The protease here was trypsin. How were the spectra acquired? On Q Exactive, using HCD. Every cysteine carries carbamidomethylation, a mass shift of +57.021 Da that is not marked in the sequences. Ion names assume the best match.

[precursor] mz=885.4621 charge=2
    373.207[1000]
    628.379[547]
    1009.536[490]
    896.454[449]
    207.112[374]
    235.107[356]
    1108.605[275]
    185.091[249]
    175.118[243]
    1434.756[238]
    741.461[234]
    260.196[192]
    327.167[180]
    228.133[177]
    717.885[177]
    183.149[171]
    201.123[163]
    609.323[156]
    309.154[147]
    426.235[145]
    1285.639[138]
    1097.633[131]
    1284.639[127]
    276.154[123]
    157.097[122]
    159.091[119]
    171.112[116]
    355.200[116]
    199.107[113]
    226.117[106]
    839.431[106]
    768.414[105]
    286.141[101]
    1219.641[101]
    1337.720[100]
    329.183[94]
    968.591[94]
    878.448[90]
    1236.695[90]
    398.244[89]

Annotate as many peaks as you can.
260.196 y2 +LK | 609.323 y5 +FSD | 839.431 y7 +MV | 896.454 y8 +G | 1009.536 y9 +L | 1108.605 y10 +V | 1337.720 y12 +TQ | 1434.756 y13 +P | 717.885 y13 2+ | 768.414 y14 2+ +T | 235.107 b2 +SF | 878.448 y8-H2O | 1219.641 y11-NH3 | 207.112 a2 | 309.154 int(PTQ-H2O) | 327.167 int(PTQ) | 329.183 int(TQV) | 426.235 int(PTQV)

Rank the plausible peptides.
SFTPTQVLGMVFSDLK
How sure: 99%

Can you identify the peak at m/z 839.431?
Ion: y7. m/z: 839.431. Corresponds to the last 7 residues (MVFSDLK), charge 1+.

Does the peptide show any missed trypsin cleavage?
It has none.

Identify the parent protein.
Heat shock 70 kDa protein 15-like (LOC104247155, A0A1U7YQB1, Nicotiana sylvestris), residues 111 to 126 (not unique: other genes encoding it, 1).

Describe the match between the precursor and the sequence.
Calculated m/z 885.4608 implies an error of +1.5 ppm.